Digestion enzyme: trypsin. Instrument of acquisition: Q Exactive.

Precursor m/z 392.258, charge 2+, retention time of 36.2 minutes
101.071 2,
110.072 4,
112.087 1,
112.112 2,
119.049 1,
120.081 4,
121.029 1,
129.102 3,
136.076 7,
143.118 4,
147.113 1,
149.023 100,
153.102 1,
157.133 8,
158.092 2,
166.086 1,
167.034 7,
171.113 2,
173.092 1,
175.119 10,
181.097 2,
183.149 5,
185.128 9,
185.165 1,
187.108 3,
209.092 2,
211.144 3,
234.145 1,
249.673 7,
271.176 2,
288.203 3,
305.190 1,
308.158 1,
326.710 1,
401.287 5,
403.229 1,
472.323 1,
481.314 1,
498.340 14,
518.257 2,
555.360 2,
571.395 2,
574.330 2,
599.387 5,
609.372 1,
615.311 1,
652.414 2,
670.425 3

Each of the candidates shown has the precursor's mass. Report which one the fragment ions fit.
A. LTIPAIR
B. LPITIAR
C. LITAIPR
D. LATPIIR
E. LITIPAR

The answer is LATPIIR, option D. Tally of matched b and y ions: 3 for A, 3 for B, 2 for C, 8 for D and 2 for E.

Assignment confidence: almost certain
Ions assigned:
imm(R-NH3) 112.087
a2 157.133
y1-NH3 158.092
y1 175.119
b2 185.128
y4^2 249.673
y2-NH3 271.176
y2 288.203
y6-H2O^2 326.710
y3 401.287
y4-NH3 481.314
y4 498.340
y5 599.387
y6-H2O 652.414
y6 670.425